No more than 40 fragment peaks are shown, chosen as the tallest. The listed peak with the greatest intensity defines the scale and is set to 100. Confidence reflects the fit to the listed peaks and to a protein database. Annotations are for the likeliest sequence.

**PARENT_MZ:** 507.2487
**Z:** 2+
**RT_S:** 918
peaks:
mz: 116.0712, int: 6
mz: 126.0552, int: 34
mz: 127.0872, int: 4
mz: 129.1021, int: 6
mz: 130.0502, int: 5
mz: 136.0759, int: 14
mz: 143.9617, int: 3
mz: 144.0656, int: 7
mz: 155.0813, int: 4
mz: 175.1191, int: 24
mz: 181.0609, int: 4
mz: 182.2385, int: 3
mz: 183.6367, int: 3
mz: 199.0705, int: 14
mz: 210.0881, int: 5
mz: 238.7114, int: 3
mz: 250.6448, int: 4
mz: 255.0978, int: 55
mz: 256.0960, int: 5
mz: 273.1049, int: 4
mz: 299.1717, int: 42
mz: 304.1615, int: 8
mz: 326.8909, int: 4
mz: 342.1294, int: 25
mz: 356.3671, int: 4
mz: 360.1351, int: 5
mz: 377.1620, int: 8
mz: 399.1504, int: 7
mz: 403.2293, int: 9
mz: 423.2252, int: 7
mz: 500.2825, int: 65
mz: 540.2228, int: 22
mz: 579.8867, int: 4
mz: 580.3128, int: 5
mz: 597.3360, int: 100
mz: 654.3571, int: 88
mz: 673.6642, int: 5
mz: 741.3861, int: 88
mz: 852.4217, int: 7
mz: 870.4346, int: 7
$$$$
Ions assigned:
- y1, 175.12
- y2, 304.16
- y3, 403.23
- y4, 500.28
- y4^2, 250.64
- y5, 597.34
- y5^2, 299.17
- y6, 654.36
- y7, 741.39
- y8, 870.43
- b1, 144.07
- b2, 273.10
- y5-17, 580.31
- y8-18, 852.42
- b2-18, 255.10
- b3-18, 342.13
- b4-18, 399.15
- a1, 116.07
- int GP-28, 127.09
- int GP, 155.08
- int PPVE, 423.23
Possible sequences:
  (+42.01)-TESGPPVER (prob. 0.99)
Elemental formula: C42H68N12O17
Calculated mass: 1012.4825 Da
Matched intensity: 79%
Bond coverage: 8 of 8
Protein: Ceramide transfer protein (CERT1, Q9Y5P4)
Species: Homo sapiens
Measured neutral mass: 1012.483 Da
Residues the ladder does not order: none

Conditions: The material is from Homo sapiens. Fragmentation | HCD.